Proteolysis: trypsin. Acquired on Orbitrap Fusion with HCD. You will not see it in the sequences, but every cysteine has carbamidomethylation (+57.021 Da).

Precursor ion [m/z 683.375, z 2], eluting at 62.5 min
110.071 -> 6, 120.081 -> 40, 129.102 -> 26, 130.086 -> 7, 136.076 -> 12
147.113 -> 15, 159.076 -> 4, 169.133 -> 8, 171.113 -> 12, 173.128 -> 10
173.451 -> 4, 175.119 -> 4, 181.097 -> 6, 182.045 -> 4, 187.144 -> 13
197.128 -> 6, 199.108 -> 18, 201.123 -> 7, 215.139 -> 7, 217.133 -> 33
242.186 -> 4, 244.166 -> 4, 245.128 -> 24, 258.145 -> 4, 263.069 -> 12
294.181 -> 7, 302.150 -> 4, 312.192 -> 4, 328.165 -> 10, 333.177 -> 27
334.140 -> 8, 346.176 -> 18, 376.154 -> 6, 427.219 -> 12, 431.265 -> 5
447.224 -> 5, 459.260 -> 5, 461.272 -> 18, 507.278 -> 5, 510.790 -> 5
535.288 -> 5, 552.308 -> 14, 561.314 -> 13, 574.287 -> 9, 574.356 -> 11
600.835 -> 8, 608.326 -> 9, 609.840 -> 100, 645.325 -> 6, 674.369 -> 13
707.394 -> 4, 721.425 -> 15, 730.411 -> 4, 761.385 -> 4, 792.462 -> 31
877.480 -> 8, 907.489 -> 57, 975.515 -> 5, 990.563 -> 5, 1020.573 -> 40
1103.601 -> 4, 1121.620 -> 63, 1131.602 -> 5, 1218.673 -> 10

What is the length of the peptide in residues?
The peptide is 12 residues long.

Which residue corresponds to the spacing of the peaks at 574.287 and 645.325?
The peaks are 71.038 apart, matching alanine (A) with residue mass 71.037.

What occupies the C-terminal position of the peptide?
Lysine (K).

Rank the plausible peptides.
FPTLDAFLKGEK
Certainty: secure, 99%

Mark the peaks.
m/z 120.081: F immonium
m/z 129.102: y1-H2O
m/z 130.086: y1-NH3
m/z 147.113: y1
m/z 171.113: PT-CO internal
m/z 181.097: PT-H2O internal
m/z 187.144: TL-CO internal
m/z 197.128: TL-H2O internal
m/z 199.108: PT internal
m/z 215.139: TL internal
m/z 217.133: a2
m/z 242.186: LK internal
m/z 245.128: b2
m/z 258.145: y2-H2O
m/z 294.181: PTL-H2O internal
m/z 312.192: PTL internal
m/z 328.165: b3-H2O
m/z 333.177: y3
m/z 334.140: DAF internal
m/z 346.176: b3
m/z 427.219: PTLD internal
m/z 431.265: a4
m/z 447.224: LDAF internal
m/z 459.260: b4
m/z 461.272: y4
m/z 510.790: y9^2
m/z 552.308: y10-H2O^2
m/z 561.314: y10^2
m/z 574.287: b5
m/z 574.356: y5
m/z 600.835: y11-H2O^2
m/z 609.840: y11^2
m/z 645.325: b6
m/z 674.369: p-H2O^2
m/z 721.425: y6
m/z 792.462: y7
m/z 907.489: y8
m/z 1020.573: y9
m/z 1103.601: y10-H2O
m/z 1121.620: y10
m/z 1218.673: y11

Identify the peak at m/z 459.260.
That's b4 at m/z 459.260, in other words the first 4 residues (FPTL), charge 1+.

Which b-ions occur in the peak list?
b2, b3, b4, b5 and b6.

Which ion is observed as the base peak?
The ion observed at m/z 609.840 is y11^2. It represents the last 11 residues (PTLDAFLKGEK), charge 2+.

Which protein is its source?
Cytochrome C (SMUL_3262, A0AA86ARJ9, Sulfurospirillum multivorans), residues 76 to 87.